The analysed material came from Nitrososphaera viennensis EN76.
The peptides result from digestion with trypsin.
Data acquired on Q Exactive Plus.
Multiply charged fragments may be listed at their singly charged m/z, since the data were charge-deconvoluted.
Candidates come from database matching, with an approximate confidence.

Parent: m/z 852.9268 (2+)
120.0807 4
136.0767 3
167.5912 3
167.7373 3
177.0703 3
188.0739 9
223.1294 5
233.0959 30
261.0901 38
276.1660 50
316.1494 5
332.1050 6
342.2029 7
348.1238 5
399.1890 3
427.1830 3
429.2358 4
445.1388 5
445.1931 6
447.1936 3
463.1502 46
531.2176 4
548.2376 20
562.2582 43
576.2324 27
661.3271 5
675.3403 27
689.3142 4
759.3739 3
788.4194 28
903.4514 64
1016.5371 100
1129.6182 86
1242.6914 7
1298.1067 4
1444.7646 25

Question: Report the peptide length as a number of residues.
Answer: Peptide length = 15 residues.

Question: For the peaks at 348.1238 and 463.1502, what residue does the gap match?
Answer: The spacing comes out at 115.0264. That corresponds to aspartate (D), residue mass 115.0269.

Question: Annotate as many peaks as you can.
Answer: y(2) = 276.17, y(5) = 562.26, y(6) = 675.34, y(7) = 788.42, y(8) = 903.45, y(9) = 1016.54, y(10) = 1129.62, y(11) = 1242.69, y(13) = 1444.76, b(2) = 261.09, b(3) = 348.12, b(4) = 463.15, b(5) = 576.23, b(6) = 689.31, b(4)-H2O = 445.14, a(2) = 233.10, a(5) = 548.24, internal SDI = 316.15, internal DII = 342.20, internal SDII = 429.24, internal ESDI = 445.19

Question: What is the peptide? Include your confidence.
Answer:
1. MESDIILDILGNDTR [very high, 99%]

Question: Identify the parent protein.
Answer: Putative transcriptional regulatory protein arsR family (NVIE_021590, A0A060HIP6), residues 1 to 15.